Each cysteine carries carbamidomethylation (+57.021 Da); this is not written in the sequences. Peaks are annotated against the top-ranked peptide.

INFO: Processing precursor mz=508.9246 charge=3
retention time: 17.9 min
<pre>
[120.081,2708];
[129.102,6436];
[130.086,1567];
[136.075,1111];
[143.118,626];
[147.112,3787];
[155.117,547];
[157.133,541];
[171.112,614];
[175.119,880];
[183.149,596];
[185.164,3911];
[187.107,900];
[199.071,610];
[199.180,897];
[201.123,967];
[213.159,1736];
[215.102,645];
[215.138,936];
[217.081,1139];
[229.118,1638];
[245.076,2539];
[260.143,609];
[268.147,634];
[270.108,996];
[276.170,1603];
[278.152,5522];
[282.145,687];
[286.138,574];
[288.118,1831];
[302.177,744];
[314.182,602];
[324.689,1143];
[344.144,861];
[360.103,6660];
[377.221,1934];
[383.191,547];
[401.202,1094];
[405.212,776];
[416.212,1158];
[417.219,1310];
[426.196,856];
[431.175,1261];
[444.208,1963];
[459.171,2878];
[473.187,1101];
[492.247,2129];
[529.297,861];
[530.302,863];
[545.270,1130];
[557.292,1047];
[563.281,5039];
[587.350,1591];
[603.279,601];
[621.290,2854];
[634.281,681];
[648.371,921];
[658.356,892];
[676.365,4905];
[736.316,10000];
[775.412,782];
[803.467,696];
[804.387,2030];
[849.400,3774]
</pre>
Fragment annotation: y1 at 147.112; y2 at 278.152; y3 at 377.221; y5 at 621.290; y6 at 736.316; y7 at 849.400; b2 at 276.170; b3 at 405.212; b4 at 492.247; b5 at 563.281; b5(2+) at 282.145; b6 at 676.365; y1-H2O at 129.102; y1-NH3 at 130.086; y2-H2O at 260.143; y5-H2O at 603.279; b5-H2O at 545.270; b6-H2O at 658.356; a6 at 648.371; DV-CO internal at 187.107; ES-H2O internal at 199.071; ID-CO internal at 201.123; DV internal at 215.102; ES internal at 217.081; ID internal at 229.118; DE internal at 245.076; ESA-H2O internal at 270.108; ESA internal at 288.118; EDV internal at 344.144; DED internal at 360.103; ESAI internal at 401.202; KESA internal at 416.212; DEDV internal at 459.171; IDED internal at 473.187; imm F at 120.081
Match: FKESAIIDEDVMK, 99%
Modifications: none; Chemical formula: C67H109N15O23S; Theoretical neutral mass: 1523.7541 Da; Error: -1.4 ppm; Intensity explained: 73%; Cleavages seen: 10 of 12; Source protein: Acetate kinase (ackA, O52594); Precursor neutral mass: 1523.752 Da

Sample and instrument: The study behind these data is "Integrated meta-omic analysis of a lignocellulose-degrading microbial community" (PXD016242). Sample details: organism: SEM1b microbial consortium (Ruminiclostridium thermocellum, Coprothermobacter proteolyticus, Methanothermobacter thermautotrophicus and others); material: cells from culture; medium: spruce cellulose medium; time: 18 h. The protease used was trypsin. Fragmentation by HCD; spectra measured on Q Exactive.